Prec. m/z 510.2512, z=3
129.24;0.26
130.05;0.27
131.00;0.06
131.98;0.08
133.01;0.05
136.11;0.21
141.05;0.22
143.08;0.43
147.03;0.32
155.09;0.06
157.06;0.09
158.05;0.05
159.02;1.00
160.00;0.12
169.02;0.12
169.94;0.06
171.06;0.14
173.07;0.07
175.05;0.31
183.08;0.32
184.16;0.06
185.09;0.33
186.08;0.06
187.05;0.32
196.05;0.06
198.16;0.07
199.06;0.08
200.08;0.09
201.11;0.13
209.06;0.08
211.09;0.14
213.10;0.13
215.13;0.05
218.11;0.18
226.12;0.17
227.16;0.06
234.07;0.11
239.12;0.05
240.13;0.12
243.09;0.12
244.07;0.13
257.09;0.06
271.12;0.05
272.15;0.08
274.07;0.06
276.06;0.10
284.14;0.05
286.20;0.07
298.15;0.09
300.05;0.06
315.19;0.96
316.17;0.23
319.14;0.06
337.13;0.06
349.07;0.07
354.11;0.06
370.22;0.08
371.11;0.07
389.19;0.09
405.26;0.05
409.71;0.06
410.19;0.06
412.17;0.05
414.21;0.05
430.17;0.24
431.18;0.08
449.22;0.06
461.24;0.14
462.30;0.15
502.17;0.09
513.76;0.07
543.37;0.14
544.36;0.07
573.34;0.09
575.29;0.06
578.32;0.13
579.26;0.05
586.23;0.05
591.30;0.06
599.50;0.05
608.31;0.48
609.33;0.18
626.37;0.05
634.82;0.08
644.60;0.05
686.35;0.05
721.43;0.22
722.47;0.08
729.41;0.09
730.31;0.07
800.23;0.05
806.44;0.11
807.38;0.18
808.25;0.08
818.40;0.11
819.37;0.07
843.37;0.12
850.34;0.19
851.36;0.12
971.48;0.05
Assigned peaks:
| m/z | ion |
|---|---|
| 147.03 | y1 +K |
| 218.11 | y2 +A |
| 315.19 | y3 +P |
| 543.37 | y5 +LD |
| 272.15 | y5 2+ |
| 729.41 | y6 +W |
| 843.37 | y7 +N |
| 971.48 | y8 +K |
| 187.05 | b2 +DA |
| 686.35 | b6 |
| 130.05 | y1-NH3 |
| 200.08 | y2-H2O |
| 201.11 | y2-NH3 |
| 169.02 | b2-H2O |
| 298.15 | y3-NH3 or b3-H2O |
| 430.17 | y4 or b4 |
| 544.36 | y5 M+1 |
Potential peptides:
  DAENQKNWLDPAK: near certain
Modified residues: none; Cleavages seen: 8 of 12; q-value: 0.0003; Taxon: Homo sapiens; Observed mass: 1527.732 Da

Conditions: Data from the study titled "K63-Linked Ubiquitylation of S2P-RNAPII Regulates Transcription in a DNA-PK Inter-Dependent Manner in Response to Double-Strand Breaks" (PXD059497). Origin (species): Homo sapiens. Conditions of this sample: strain: U2OS; material: cell lysate immunoprecipitate; treatment: neocarzinostatin; time: 2 h; antibody: S2P-RNAPII; extract: immunoprecipitation, on-bead digestion. Proteins were subjected to digestion with trypsin. The peptide ions were fragmented by HCD; the mass spectrometer was Orbitrap Fusion Lumos. Expect fragment mass errors of up to 0.5 m/z.